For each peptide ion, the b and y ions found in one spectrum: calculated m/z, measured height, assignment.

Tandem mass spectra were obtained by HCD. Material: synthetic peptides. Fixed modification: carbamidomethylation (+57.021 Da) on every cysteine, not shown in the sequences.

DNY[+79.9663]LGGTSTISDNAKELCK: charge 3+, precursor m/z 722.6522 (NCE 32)
147.11	170	y_1
230.08	480	b_2
307.14	190	y_2
420.23	70	y_3
473.11	999	b_3
532.76	150	y_9++
549.27	120	y_4
586.19	60	b_4
589.30	80	y_10++
639.82	140	y_11++
677.37	110	y_5
683.34	170	y_12++
733.86	70	y_13++
762.37	170	y_14++
790.88	909	y_15++
847.42	390	y_16++
862.45	110	y_7
968.94	100	y_17++
977.47	190	y_8
1064.50	629	y_9
1177.59	160	y_10
1278.64	110	y_11
1365.67	50	y_12

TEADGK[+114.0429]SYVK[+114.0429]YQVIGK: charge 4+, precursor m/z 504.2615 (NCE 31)
147.11	230	y_1
159.11	30	y_3++
204.13	869	y_2
231.10	999	b_2
302.13	130	b_3
317.22	599	y_3
354.21	20	y_6++
358.66	40	b_6++
416.29	490	y_4
417.16	80	b_4
475.28	250	y_7++
524.81	220	y_8++
544.35	280	y_5
571.64	20	y_13+++
595.32	40	y_14+++
606.34	100	y_9++
649.86	80	y_10++
707.41	559	y_6
716.32	30	b_6
770.93	60	y_11++
799.44	70	y_12++
856.95	30	y_13++
892.47	30	y_14++
949.55	170	y_7
966.42	60	b_8
1048.61	70	y_8
1065.48	30	b_9

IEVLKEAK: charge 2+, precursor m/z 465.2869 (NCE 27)
147.11	70	y_1
218.15	250	y_2
243.13	729	b_2
342.20	140	b_3
344.22	170	y_6++
347.19	70	y_3
408.74	180	y_7++
455.29	30	b_4
475.29	140	y_4
583.38	20	b_5
588.37	300	y_5
687.44	999	y_6
712.42	140	b_6
783.46	40	b_7
816.48	460	y_7